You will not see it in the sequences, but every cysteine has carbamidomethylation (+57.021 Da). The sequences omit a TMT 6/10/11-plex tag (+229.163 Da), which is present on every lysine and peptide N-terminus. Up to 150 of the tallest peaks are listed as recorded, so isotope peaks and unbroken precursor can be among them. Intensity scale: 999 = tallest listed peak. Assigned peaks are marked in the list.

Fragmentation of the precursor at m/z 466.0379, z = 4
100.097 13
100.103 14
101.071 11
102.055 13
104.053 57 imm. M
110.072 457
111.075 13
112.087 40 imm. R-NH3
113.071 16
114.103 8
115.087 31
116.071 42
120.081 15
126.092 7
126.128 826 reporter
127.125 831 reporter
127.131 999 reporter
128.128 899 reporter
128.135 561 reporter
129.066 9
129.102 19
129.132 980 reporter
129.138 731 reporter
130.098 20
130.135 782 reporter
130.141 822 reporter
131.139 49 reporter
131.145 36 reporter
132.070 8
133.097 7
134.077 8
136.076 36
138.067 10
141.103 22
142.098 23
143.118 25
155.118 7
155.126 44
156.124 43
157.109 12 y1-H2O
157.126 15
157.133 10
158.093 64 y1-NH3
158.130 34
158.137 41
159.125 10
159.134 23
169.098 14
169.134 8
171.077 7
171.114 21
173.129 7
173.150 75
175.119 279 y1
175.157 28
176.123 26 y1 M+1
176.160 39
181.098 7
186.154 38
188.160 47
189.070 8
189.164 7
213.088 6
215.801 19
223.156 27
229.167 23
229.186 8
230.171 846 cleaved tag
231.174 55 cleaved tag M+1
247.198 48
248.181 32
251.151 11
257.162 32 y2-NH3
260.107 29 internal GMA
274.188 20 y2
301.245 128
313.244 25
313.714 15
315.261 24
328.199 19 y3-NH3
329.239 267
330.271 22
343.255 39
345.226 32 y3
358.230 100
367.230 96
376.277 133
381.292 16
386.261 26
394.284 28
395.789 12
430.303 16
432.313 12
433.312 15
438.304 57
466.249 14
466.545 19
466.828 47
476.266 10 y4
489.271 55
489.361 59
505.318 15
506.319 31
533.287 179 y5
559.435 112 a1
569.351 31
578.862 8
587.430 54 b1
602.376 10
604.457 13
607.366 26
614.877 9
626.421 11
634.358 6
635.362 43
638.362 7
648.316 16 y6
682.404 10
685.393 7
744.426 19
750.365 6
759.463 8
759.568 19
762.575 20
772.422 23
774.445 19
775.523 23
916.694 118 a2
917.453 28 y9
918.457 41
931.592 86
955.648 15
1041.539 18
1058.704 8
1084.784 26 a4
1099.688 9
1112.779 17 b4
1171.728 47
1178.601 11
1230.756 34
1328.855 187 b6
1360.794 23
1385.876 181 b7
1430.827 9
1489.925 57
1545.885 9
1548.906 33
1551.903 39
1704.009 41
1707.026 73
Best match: KKPATDGMAVR [secure]
Chemical formula: C73[13C]12H148N19[15N]3O21S
Calculated monoisotopic mass: 1860.1224 Da
Mass error: +0.1 ppm
Cleavages seen: 9 of 10
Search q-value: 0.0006
Protein match: Isoform 2 of Histone deacetylase complex subunit SAP130 (SAP130, Q9H0E3-2)
Protein positions: 203-213
Taxon: Homo sapiens
Neutral mass: 1860.122 Da

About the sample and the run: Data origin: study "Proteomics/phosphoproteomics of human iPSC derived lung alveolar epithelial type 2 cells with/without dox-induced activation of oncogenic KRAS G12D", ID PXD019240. Species: Homo sapiens. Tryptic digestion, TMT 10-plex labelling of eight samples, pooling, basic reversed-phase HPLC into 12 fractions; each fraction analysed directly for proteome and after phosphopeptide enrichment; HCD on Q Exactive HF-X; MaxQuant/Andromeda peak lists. Digestion was done with trypsin. Recorded on Q Exactive HF-X. Peaks come from MaxQuant's processed lists, in which most multiply charged fragments are given as 1+.